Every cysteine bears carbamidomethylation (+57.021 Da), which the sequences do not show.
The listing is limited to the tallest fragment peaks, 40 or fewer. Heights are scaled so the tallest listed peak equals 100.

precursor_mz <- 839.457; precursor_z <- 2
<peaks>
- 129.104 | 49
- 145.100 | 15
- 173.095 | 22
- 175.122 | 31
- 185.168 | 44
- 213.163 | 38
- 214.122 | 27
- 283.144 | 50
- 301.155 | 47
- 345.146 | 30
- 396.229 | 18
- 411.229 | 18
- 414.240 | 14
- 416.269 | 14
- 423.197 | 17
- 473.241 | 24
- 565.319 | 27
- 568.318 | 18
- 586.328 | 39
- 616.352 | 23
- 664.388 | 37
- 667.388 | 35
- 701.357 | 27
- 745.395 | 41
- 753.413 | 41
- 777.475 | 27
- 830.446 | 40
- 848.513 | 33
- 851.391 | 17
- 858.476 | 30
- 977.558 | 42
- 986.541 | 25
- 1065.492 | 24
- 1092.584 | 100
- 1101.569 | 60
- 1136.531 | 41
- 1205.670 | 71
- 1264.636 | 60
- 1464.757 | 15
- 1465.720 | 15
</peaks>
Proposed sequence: TAGDKLDEAIVNYIR
Confidence: 99%
Calculated mass: 1676.8733 Da | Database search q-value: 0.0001 | Protein match: Cell shape-determining protein MreB (mreB, A0A1D2KDI7) | Species: Brochothrix thermosphacta | Residues whose order the peaks leave open: T1-A2, G3-D4, N12-I14
Peak identities: 145.100: a2, 173.095: b2, 175.122: y1, 185.168: int. IV-28, 213.163: int. IV, 345.146: b4, 473.241: b5, 565.319: y4, 568.318: b6-18, 586.328: b6, 664.388: y5, 667.388: y11^2, 701.357: b7, 753.413: y13^2, 777.475: y6, 830.446: parent-18^2, 848.513: y7, 977.558: y8, 1092.584: y9, 1205.670: y10
Probably mixed in: VNSLYDQLEAEAVAR (2+, m/z 839.43): 214.122: b2, 301.155: b3, 414.240: b4, 416.269: y4, 616.352: y6, 745.395: y7, 858.476: y8, 986.541: y9, 1101.569: y10, 1264.636: y11, 1464.757: y13

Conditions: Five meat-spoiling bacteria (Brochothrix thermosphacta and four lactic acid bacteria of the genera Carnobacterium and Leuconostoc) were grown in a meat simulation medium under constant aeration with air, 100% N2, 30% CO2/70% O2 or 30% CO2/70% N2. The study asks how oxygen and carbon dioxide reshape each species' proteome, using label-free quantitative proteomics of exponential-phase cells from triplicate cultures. Sample details: material: bacterial cells; medium: meat simulation medium; time: exponential growth phase. The protease here was trypsin. Peptides were fragmented with HCD and the spectra were recorded on Q Exactive HF-X.